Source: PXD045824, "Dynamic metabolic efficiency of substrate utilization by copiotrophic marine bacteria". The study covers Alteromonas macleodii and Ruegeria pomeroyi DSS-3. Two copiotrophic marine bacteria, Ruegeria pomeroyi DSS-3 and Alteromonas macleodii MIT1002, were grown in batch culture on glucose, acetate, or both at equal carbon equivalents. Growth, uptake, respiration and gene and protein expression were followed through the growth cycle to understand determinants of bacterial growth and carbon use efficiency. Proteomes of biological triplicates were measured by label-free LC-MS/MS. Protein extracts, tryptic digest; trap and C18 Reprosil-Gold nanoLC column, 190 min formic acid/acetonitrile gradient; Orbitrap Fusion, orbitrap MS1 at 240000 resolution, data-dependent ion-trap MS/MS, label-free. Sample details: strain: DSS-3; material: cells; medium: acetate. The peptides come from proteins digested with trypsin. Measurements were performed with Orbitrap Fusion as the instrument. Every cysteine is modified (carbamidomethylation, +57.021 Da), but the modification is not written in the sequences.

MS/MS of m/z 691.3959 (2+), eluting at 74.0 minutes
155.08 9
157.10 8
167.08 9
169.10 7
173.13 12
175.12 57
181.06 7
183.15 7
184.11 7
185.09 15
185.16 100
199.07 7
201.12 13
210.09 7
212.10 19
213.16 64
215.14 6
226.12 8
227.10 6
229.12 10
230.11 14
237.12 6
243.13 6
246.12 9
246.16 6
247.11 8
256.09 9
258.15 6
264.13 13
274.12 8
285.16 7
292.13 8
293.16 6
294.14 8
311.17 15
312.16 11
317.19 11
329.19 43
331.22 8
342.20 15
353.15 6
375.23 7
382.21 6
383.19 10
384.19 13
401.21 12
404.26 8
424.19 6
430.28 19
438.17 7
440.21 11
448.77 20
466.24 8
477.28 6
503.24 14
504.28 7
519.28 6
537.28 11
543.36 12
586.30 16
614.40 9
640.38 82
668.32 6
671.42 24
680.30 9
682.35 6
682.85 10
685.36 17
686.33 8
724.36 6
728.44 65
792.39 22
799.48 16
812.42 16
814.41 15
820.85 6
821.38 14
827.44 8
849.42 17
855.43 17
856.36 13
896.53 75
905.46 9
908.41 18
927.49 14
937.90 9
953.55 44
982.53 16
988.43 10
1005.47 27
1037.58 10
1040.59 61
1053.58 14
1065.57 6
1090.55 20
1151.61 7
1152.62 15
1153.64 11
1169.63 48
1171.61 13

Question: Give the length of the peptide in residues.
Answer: 15 amino acid residues.

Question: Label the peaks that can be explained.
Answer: 175.12 [y1 +R], 246.16 [y2 +A], 317.19 [y3 +A], 430.28 [y4 +L], 543.36 [y5 +I], 614.40 [y6 +A], 671.42 [y7 +G], 728.44 [y8 +G], 799.48 [y9 +A], 896.53 [y10 +P], 448.77 [y10^2+], 953.55 [y11 +G], 477.28 [y11^2+], 1040.59 [y12 +S], 1169.63 [y13 +E], 213.16 [b2 +LV], 342.20 [b3 +E], 1151.61 [y13-H2O], 185.16 [a2], 155.08 [int(GP)], 169.10 [int(PA)], 201.12 [int(VE-CO)], 226.12 [int(GPA)], 229.12 [int(VE)]

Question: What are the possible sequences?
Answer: LVESGPAGGAILAAR
ID confidence: 0.99
Likely also present: GSALHAMNGTEPSMGEESIR (3+), giving 375.23 [y3], 466.24 [b5], 504.28 [y4], 537.28 [b6], 668.32 [b7], 821.38 [y7], 908.41 [y8], 1005.47 [y9]